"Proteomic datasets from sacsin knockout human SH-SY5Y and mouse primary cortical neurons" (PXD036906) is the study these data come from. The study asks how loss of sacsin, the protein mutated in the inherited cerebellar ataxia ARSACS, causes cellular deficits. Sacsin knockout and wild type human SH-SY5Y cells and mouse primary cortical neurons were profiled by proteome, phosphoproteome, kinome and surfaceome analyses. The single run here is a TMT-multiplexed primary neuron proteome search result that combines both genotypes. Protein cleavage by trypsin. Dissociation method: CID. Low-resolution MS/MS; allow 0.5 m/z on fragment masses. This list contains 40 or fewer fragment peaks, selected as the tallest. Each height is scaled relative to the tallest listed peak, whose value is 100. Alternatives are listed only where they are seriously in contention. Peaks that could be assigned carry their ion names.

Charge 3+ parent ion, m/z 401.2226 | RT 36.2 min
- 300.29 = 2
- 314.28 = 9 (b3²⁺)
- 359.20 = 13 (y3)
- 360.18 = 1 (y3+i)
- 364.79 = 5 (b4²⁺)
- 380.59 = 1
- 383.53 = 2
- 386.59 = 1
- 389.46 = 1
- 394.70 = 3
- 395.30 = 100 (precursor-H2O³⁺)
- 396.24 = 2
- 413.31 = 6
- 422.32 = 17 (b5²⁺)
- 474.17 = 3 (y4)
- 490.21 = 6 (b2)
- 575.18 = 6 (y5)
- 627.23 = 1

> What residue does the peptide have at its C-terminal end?
R (arginine).

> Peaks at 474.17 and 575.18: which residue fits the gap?
Here the gap is 101.01, a match for threonine (T) with its residue mass of 101.05.

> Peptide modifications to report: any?
Yes, modified as follows: a TMT 6/10/11-plex tag on the N-terminus.

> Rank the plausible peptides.
(+229.16)-FIHTDPSR (prob. 0.99)

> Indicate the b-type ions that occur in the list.
b2, b3, b4 and b5.

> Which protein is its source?
Neuron navigator 3 (Nav3, Q80TN7), residues 772 to 779.